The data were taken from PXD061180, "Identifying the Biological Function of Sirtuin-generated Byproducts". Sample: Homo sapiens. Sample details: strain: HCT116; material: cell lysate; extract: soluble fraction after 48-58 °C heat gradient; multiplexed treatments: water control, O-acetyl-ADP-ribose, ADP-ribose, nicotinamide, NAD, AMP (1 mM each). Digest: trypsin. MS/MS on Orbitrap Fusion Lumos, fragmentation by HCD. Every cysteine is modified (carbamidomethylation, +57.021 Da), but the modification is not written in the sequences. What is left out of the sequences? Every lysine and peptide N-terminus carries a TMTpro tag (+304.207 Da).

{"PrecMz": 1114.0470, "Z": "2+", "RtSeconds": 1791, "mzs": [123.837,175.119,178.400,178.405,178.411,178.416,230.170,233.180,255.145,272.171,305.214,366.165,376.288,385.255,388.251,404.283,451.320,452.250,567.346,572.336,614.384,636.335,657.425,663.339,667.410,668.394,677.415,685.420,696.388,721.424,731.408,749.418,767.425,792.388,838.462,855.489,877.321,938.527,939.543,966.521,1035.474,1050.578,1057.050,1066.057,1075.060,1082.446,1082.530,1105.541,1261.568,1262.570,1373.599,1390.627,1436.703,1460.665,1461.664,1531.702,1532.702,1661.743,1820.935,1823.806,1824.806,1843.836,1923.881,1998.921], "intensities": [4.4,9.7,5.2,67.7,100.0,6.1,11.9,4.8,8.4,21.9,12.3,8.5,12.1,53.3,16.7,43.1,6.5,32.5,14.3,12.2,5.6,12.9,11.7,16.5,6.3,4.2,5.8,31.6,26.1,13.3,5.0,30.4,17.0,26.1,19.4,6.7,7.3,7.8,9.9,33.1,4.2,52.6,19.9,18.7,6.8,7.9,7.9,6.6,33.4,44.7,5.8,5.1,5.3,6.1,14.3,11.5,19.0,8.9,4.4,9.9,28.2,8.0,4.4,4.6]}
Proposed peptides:
1. VYEAAQPEQDEYDIPR | 0.99
Share of listed intensity explained: 45%
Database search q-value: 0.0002
Protein match: Breast cancer anti-estrogen resistance protein 1 (BCAR1, P56945)
Peptide ends: one end was not made by the enzyme
Residues whose order the peaks leave open: P7-E8, Q9-D10, Y12-D13
Fragment annotation: 175.119 -> y_1; 255.145 -> y_2-NH3; 272.171 -> y_2; 305.214 -> whole tag; 376.288 -> a_1; 385.255 -> y_3; 404.283 -> b_1; 567.346 -> b_2; 663.339 -> y_5; 668.394 -> a_3; 696.388 -> b_3; 749.418 -> b_4-H2O; 767.425 -> b_4; 792.388 -> y_6; 838.462 -> b_5; 938.527 -> a_6; 966.521 -> b_6; 1035.474 -> y_8; 1105.541 -> prec-NH3 2+; 1261.568 -> y_10; 1262.570 -> y_10 isotope; 1460.665 -> y_12; 1531.702 -> y_13; 1532.702 -> y_13 isotope; 1823.806 -> y_15